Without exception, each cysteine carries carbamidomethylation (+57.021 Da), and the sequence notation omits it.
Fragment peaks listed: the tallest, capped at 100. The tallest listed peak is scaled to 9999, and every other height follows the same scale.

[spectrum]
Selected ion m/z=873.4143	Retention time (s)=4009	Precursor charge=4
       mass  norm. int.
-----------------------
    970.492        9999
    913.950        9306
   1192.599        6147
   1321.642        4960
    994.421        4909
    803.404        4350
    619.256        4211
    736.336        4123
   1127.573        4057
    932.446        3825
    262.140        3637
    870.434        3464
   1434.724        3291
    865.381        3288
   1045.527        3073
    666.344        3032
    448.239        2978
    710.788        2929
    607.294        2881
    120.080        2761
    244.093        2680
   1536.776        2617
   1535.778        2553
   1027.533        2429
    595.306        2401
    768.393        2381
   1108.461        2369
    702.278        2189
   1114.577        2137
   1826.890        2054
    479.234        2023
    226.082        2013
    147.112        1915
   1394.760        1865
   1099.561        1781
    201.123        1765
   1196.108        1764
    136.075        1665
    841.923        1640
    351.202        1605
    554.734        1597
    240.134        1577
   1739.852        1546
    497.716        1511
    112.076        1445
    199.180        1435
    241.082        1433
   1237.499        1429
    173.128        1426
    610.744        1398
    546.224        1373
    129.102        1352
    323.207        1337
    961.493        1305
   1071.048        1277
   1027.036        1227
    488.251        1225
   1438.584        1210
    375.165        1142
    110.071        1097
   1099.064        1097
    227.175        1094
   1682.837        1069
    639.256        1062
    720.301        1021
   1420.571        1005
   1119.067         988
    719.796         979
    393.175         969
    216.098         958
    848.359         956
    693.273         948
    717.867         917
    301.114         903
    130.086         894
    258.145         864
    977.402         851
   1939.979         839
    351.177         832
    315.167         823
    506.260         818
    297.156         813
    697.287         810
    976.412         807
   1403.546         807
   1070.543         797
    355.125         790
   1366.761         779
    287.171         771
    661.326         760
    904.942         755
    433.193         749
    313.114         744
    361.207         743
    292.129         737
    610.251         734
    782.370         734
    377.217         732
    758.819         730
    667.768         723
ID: GK[Formyl]HQQEEENEGGSILSGFTLEFLEHAFSVDK, 90%
Modifications: formylation on K2 | Mass error: -1.2 ppm | Share of listed intensity explained: 86% | Bonds covered: 28 of 30 | Source protein: Glycinin G1 (GY1, P04776) | Species: Glycine max | Precursor neutral mass: 3489.628 Da
Matched peaks: 110.071 (immonium H), 120.080 (immonium F), 129.102 (y(1)-H2O), 130.086 (y(1)-NH3), 147.112 (y(1)), 173.128 (int. SI-CO), 199.180 (int. IL-CO), 201.123 (int. SI), 216.098 (int. EN-CO), 226.082 (int. EN-H2O), 227.175 (int. IL), 240.134 (int. GSI-H2O), 244.093 (int. EN), 258.145 (int. GSI), 262.140 (y(2)), 292.129 (int. SGF), 301.114 (int. NEG), 315.167 (int. GGSI), 351.177 (b(3)), 361.207 (y(3)), 393.175 (int. SGFT), 433.193 (b(7)++), 448.239 (y(4)), 479.234 (b(4)), 497.716 (b(8)++), 546.224 (b(9)-NH3++), 554.734 (b(9)++), 595.306 (y(5)), 607.294 (b(5)), 610.251 (b(10)-H2O++), 610.744 (b(10)-NH3++), 619.256 (b(10)++), 639.256 (b(11)-NH3++), 661.326 (y(11)++), 666.344 (y(6)), 667.768 (b(12)-NH3++), 710.788 (b(13)-H2O++), 717.867 (y(12)++), 719.796 (b(13)++), 720.301 (b(13)++ isotope), 736.336 (b(6)), 768.393 (y(13)++), 803.404 (y(7)), 841.923 (y(14)++), 848.359 (b(7)-NH3), 865.381 (b(7)), 870.434 (y(15)++), 904.942 (y(16)-H2O++), 913.950 (y(16)++), 932.446 (y(8)), 961.493 (y(17)-H2O++), 970.492 (y(17)++), 976.412 (b(8)-H2O), 977.402 (b(8)-NH3), 994.421 (b(8)), 1027.036 (y(18)++), 1027.533 (y(18)++ isotope), 1045.527 (y(9)), 1070.543 (y(19)++), 1071.048 (y(19)++ isotope), 1099.064 (y(20)++), 1099.561 (y(20)++ isotope), 1108.461 (b(9)), 1119.067 (y(21)-NH3++), 1127.573 (y(21)++), 1192.599 (y(10)), 1237.499 (b(10)), 1321.642 (y(11)), 1420.571 (b(13)-H2O), 1434.724 (y(12)), 1438.584 (b(13)), 1535.778 (y(13)), 1536.776 (y(13) isotope), 1682.837 (y(14)), 1739.852 (y(15)), 1826.890 (y(16)), 1939.979 (y(17))

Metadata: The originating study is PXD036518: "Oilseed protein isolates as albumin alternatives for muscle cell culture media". The peptides come from proteins digested with trypsin. MS instrument: Orbitrap Exploris 480 | fragmentation: HCD.